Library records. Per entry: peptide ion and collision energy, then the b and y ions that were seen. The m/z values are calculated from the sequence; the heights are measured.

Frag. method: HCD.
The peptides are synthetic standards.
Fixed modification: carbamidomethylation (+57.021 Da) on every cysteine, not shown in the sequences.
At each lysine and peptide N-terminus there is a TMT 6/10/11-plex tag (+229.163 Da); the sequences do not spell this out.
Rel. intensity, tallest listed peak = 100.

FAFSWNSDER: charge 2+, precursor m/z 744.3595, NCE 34
175.119	27	y1+
304.162	100	y2+
377.239	20	b1+
419.188	1	y3+
448.276	17	b2+
506.221	2	y4+
595.344	13	b3+
620.263	2	y5+
682.376	14	b4+
806.343	2	y6+
868.456	4	b5+
893.375	5	y7+
982.498	3	b6+
1040.443	4	y8+
1069.530	1	b7+
1111.480	7	y9+
1184.557	15	b8+
1313.600	2	b9+

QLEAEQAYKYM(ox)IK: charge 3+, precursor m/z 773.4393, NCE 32
358.229	85	b1+
376.276	76	y1+
471.313	36	b2+
489.360	36	y2+
578.862	12	y5++
600.355	58	b3+
636.395	12	y3+
660.393	12	y6++
671.393	28	b4+
695.912	9	y7++
759.941	18	y8++
760.430	100	b9++
799.459	22	y4+
800.435	46	b5+
824.463	5	y9++
841.961	41	b10++
859.981	16	y10++
915.479	19	b11++
924.503	14	y11++
928.494	26	b6+
972.021	14	b12++
981.045	23	y12++
999.531	31	b7+
1156.716	4	y5+
1162.594	16	b8+
1943.035	4	b12+

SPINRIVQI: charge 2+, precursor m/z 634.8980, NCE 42
132.102	5	y1+
260.160	7	y2+
317.202	100	b1+
399.245	75	b5++
414.255	7	b2+
455.787	15	b6++
505.321	21	b7++
527.339	79	b3+
569.351	19	b8++
628.414	7	y5+
641.382	24	b4+
742.457	10	y6+
797.483	5	b5+
855.541	6	y7+
952.594	66	y8+
1009.636	3	b7+

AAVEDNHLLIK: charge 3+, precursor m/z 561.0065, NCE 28
376.276	29	y1+
426.797	6	y5++
483.746	100	b7++
483.819	12	y6++
489.360	59	y2+
540.288	59	b8++
596.830	29	b9++
602.444	100	y3+
715.382	24	b5+
715.528	35	y4+
829.425	35	b6+

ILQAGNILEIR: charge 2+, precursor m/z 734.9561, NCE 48
175.119	100	y1+
288.203	87	y2+
343.254	79	b1+
417.246	5	y3+
456.338	35	b2+
530.330	4	y4+
584.397	29	b3+
643.414	3	y5+
655.434	10	b4+
712.456	15	b5+
757.457	1	y6+
814.478	3	y7+
826.498	28	b6+
885.515	4	y8+
939.582	3	b7+
1013.574	2	y9+
1126.658	4	y10+

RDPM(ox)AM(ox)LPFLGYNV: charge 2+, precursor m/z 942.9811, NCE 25
232.129	26	y2+
386.271	13	b1+
395.193	7	y3+
452.214	6	y4+
501.298	100	b2+
538.775	9	b7++
565.298	10	y5+
587.302	6	b8++
660.836	17	b9++
717.378	51	b10++
745.888	31	b11++
809.419	55	y7+
816.424	4	b5+
827.420	46	b12++
884.442	62	b13++
922.503	16	y8+
963.459	11	b6+
1076.543	26	b7+
1320.664	16	b9+
1384.664	18	y12+
1433.748	4	b10+

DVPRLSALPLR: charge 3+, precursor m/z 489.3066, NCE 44
175.119	100	y1+
193.132	3	y3++
288.203	4	y2+
345.197	75	b1+
349.213	18	b4++
385.256	35	y3+
405.755	2	b5++
444.266	66	b2+
449.271	14	b6++
463.301	2	y8++
484.790	50	b7++
498.340	13	y4+
511.827	13	y9++
541.332	42	b8++
561.361	37	y10++
569.377	14	y5+
589.858	8	b9++
646.400	3	b10++
656.409	35	y6+
769.493	17	y7+
897.536	4	b6+
968.573	3	b7+
1081.657	2	b8+